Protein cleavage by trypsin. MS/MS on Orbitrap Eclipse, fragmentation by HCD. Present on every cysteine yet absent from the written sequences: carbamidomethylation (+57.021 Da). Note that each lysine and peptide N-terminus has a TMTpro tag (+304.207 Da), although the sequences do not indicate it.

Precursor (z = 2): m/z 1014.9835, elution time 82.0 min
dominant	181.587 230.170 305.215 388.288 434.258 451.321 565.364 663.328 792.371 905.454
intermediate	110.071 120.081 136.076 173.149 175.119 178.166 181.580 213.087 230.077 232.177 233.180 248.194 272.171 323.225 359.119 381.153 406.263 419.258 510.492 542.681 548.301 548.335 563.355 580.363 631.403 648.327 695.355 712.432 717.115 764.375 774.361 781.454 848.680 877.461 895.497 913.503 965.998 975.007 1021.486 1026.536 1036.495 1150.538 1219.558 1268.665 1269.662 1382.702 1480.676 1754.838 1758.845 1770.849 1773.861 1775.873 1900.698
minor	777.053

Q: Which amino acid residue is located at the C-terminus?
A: Lysine [K].

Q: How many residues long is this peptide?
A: 11 residues long.

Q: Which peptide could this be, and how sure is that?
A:
1. ENDEIMNS[+79.9663]FNK (99%)

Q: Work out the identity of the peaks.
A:
y1 451.321
y2 565.364
y3 712.432
b1 434.258
b2 548.301
b3 663.328
b4 792.371
b5 905.454
b6 1036.495
b7 1150.538
y2-NH3 548.335
y4-H3PO4 781.454
y5-H3PO4 895.497
y6-H3PO4 1026.536
y8-H3PO4 1268.665
b4-H2O 774.361
b8-H3PO4 1219.558
b10-H3PO4 1480.676
a1 406.263
a4 764.375
a5 877.461
prec-H3PO4(2+) 965.998
int ND 230.077
int NDE 359.119
F immonium 120.081
intact tag 305.215
y8-H3PO4 isotope 1269.662

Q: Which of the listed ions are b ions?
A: b1, b2, b3, b4, b5, b6 and b7.

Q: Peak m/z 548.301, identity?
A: That peak, m/z 548.301, is b2: the first 2 residues (EN), charge 1+.

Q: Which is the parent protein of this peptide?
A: Uncharacterized protein (PF3D7_1239800, Q8I525), residues 4692 to 4702.